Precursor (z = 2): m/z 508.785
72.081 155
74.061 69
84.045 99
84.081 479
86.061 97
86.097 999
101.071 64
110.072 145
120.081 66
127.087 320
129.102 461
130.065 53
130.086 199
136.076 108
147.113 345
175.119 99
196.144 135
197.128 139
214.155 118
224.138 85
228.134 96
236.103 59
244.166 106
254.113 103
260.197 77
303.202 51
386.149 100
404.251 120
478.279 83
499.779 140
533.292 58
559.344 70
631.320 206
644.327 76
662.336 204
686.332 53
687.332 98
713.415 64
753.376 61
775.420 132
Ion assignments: V immonium = 72.08, T immonium = 74.06, E-H2O immonium = 84.05, K-NH3 immonium = 84.08, L/I immonium = 86.10, a1 = 101.07, y1-H2O = 129.10, y1-NH3 = 130.09, y1 = 147.11, a2 = 214.16, b2-H2O = 224.14, y3 = 303.20, y4 = 404.25, precursor-H2O^2 = 499.78, y5 = 533.29, y6-H2O = 644.33, y6 = 662.34, b7-H2O = 753.38, y7 = 775.42
Putative peptide: QLIEETGVK
Estimated probability: 99%
Close rivals: nothing close
PTMs: none
Theoretical neutral mass: 1015.5550 Da
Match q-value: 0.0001
Protein match: K Homology domain-containing protein (DPMN_129122, A0A9D4H8G3)
Protein positions: 169-177
Taxon: Dreissena polymorpha
Neutral mass: 1015.555 Da

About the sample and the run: Species of origin: Dreissena polymorpha. enzyme=trypsin. Spectra from Q Exactive.